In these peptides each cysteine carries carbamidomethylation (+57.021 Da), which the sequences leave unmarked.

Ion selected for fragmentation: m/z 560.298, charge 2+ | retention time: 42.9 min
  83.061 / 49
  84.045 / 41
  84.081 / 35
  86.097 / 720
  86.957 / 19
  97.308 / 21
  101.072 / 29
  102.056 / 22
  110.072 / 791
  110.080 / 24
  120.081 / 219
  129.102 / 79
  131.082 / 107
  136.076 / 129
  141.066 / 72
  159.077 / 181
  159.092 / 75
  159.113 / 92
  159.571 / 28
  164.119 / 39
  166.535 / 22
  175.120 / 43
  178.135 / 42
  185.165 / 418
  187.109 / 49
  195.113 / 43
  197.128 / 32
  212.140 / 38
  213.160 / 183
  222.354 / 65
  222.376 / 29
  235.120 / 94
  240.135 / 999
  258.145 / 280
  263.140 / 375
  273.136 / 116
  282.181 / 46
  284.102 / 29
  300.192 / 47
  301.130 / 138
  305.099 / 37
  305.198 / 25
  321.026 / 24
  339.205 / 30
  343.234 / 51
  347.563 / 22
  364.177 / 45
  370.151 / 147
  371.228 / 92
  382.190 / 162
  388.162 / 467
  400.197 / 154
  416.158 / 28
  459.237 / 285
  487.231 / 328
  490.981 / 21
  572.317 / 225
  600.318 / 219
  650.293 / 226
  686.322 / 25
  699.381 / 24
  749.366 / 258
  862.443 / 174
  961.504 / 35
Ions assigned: [(263.14, "y2"), (400.20, "y3"), (650.29, "y5"), (749.37, "y6"), (862.44, "y7"), (961.50, "y8"), (159.08, "b2"), (258.15, "b3"), (371.23, "b4"), (382.19, "y3-H2O"), (141.07, "b2-H2O"), (240.14, "b3-H2O"), (131.08, "a2"), (343.23, "a4"), (159.11, "internal SV-CO"), (185.17, "internal VI-CO"), (187.11, "internal SV"), (213.16, "internal VI"), (235.12, "internal HP"), (273.14, "internal YH-CO"), (282.18, "internal SVI-H2O"), (300.19, "internal SVI"), (301.13, "internal YH"), (370.15, "internal SYH-H2O"), (388.16, "internal SYH"), (487.23, "internal VSYH"), (86.10, "imm L/I"), (110.07, "imm H"), (120.08, "imm F"), (136.08, "imm Y")]
Peptide call: ASVIVSYHPF - 99%
PTMs: none; Formula: C54H78N12O14; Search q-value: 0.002; Protein match: Uncharacterized protein (SMACR_06411, A0A8S8ZEP7); Protein positions: 120-129; Observed mass: 1118.581 Da; Order not shown by the fragments: A1-S2, S6-Y7, P9-F10

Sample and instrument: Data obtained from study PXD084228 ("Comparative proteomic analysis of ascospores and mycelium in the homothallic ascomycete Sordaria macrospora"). The sample derives from Sordaria macrospora. Sample conditions: genotype: wild type; medium: SWG medium. Digested with trypsin. Fragmentation was carried out by HCD, with Q Exactive HF as the instrument.